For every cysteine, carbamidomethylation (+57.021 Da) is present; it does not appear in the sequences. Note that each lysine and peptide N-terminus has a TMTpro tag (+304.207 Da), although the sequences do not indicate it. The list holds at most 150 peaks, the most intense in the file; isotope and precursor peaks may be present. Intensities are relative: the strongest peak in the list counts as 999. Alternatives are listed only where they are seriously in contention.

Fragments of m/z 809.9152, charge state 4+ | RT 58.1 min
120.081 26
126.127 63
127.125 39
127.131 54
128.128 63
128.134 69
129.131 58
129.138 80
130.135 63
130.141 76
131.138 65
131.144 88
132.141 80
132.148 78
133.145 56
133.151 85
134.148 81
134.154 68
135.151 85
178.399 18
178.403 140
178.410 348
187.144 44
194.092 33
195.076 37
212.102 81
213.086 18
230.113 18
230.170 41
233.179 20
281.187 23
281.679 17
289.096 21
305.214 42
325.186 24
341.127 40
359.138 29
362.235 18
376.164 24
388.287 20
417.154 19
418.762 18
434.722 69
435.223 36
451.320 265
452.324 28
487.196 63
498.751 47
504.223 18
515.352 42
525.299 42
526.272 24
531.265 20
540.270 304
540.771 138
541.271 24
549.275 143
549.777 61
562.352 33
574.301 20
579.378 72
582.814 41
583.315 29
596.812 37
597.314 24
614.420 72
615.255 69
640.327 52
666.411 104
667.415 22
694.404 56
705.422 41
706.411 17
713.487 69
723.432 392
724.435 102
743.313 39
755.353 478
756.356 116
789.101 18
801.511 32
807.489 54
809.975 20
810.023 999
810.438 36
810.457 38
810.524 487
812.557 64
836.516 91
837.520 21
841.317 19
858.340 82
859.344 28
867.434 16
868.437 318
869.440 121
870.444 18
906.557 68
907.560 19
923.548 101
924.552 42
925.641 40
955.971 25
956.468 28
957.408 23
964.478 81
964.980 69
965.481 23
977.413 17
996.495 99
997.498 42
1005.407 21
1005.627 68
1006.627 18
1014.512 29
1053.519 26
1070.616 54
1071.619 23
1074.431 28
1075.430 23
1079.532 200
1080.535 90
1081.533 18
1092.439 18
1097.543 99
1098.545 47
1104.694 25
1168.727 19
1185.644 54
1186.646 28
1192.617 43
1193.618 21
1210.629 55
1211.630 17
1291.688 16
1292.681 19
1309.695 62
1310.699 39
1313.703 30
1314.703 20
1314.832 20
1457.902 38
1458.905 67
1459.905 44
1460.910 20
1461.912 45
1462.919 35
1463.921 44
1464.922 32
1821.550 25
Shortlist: {"GYDDLQTIVPTCQQQDFSIGSQK": "99%"}
Elemental formula: C128[13C]14H224N32[15N]4O47S; Share of listed intensity explained: 54%; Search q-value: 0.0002; Neutral mass: 3235.632 Da; Residues the ladder does not order: P10-Q14
Ions assigned:
ion	m/z
y1	451.320
y2	579.378
y3	666.411
y4	723.432
y5	836.516
y5(2+)	418.762
y6	923.548
y7	1070.616
y8	1185.644
y9	1313.703
y14(2+)	964.478
b1	362.235
b2	525.299
b3	640.327
b4	755.353
b5	868.437
b6	996.495
b7	1097.543
b8	1210.629
b9	1309.695
y2-17	562.352
y2-17(2+)	281.679
y4-18	705.422
y4-17	706.411
y14-17(2+)	955.971
b7-18	1079.532
b8-18	1192.617
b9-18	1291.688
b9-17	1292.681
internal QT-18	212.102
internal QT	230.113
internal CQ	289.096
internal PTC-18	341.127
internal PTC	359.138
internal CQQ	417.154
internal PTCQ	487.196
internal PTCQQ	615.255
internal PTCQQQ	743.313
immonium F	120.081
cleaved tag	305.214
tag reporter	126.127
tag reporter	127.125
tag reporter	127.131
tag reporter	128.128
tag reporter	128.134
tag reporter	129.131
tag reporter	129.138
tag reporter	130.135
tag reporter	130.141
tag reporter	131.138
tag reporter	131.144
tag reporter	132.141
tag reporter	132.148
tag reporter	133.145
tag reporter	133.151
tag reporter	134.148
tag reporter	134.154
tag reporter	135.151
y1 13C	452.324
y3 13C	667.415
y4 13C	724.435
b4 13C	756.356
y5 13C	837.520
b5 13C	869.440
b5 13C2	870.444
y6 13C	924.552
y14-17(2+) 13C	956.468
y14(2+) 13C	964.980
y14(2+) 13C2	965.481
b6 13C	997.498
y7 13C	1071.619
b7-18 13C	1080.535
b7-18 13C2	1081.533
b7 13C	1098.545
y8 13C	1186.646
b8-18 13C	1193.618
b8 13C	1211.630
b9 13C	1310.699
y9 13C	1314.703

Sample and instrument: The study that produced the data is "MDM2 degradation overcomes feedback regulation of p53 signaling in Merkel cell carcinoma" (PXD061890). The biological source of the sample is Homo sapiens. The digesting enzyme was trypsin. MS/MS on Orbitrap Fusion Lumos, fragmentation by HCD.